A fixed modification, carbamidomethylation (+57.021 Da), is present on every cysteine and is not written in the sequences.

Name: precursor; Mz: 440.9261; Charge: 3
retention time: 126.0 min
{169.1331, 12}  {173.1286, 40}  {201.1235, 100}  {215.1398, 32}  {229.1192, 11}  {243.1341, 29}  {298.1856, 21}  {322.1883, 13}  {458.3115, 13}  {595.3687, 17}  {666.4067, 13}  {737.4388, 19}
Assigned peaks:
m/z 458.3115: y4
m/z 595.3687: y5 +H
m/z 298.1856: y5^2
m/z 666.4067: y6 +A
m/z 737.4388: y7 +A
m/z 229.1192: b2 +DI
m/z 201.1235: a2
m/z 215.1398: int. LE-CO
m/z 243.1341: int. LE
m/z 322.1883: int. HAL
ID: DILELAAHALVR (0.90)
PTMs: none
Calculated monoisotopic mass: 1319.7561 Da
Precursor error: +0.3 ppm
Bonds covered: 5 of 11
Measured neutral mass: 1319.756 Da
Specificity: one end was not made by the enzyme
Residues the ladder does not order: D1-I2, L3-L5, A9-R12

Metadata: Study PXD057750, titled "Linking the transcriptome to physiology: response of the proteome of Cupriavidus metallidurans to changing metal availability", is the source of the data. Biological source: Cupriavidus metallidurans CH34. Sample details: medium: Tris-buffered mineral salt medium with sodium gluconate. Protease: trypsin. Acquisition: HCD on Orbitrap Exploris 480.